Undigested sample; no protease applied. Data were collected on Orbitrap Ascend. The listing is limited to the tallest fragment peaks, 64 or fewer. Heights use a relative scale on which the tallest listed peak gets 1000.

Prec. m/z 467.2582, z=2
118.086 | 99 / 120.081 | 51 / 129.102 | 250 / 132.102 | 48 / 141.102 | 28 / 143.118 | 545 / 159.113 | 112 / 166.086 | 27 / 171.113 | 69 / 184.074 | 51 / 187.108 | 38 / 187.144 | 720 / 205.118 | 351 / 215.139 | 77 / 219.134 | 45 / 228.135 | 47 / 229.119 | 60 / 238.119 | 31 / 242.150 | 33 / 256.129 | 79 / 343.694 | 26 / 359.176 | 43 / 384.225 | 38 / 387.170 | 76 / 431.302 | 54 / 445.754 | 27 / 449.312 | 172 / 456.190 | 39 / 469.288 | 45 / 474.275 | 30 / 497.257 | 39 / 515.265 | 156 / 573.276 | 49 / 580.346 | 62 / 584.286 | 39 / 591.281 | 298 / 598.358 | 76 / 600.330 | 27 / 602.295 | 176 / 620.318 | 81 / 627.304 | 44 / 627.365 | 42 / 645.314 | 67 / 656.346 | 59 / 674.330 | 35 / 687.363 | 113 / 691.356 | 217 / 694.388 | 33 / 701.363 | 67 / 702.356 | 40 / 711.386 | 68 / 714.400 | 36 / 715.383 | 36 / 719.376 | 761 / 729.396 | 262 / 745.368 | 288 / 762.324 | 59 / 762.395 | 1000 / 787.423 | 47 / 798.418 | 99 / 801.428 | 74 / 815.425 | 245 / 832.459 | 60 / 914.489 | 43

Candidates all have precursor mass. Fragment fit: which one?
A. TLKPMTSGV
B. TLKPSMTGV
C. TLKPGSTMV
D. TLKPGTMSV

D, sequence TLKPGTMSV. The number of matched b and y ions is 5 for A, 5 for B, 5 for C and 8 for D.

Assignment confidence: 0.99
Ions assigned: 118.09 y1 | 187.11 y2-H2O | 187.14 a2 | 205.12 y2 | 215.14 b2 | 238.12 internal PGT-H2O | 256.13 internal PGT | 384.23 internal KPGT | 387.17 internal PGTM | 573.28 y6-H2O | 580.35 b6-H2O | 591.28 y6 | 598.36 b6 | 701.36 y7-H2O | 702.36 y7-NH3 | 711.39 b7-H2O | 719.38 y7 | 729.40 b7 | 798.42 b8-H2O | 832.46 y8
Probable second peptide in the scan: GLAARMSQV/2 at m/z 466.75, with 171.11 b2 | 242.15 b3 | 469.29 b5 | 600.33 b6 | 620.32 y5 | 687.36 b7 | 691.36 y6 | 762.40 y7 | 815.43 b8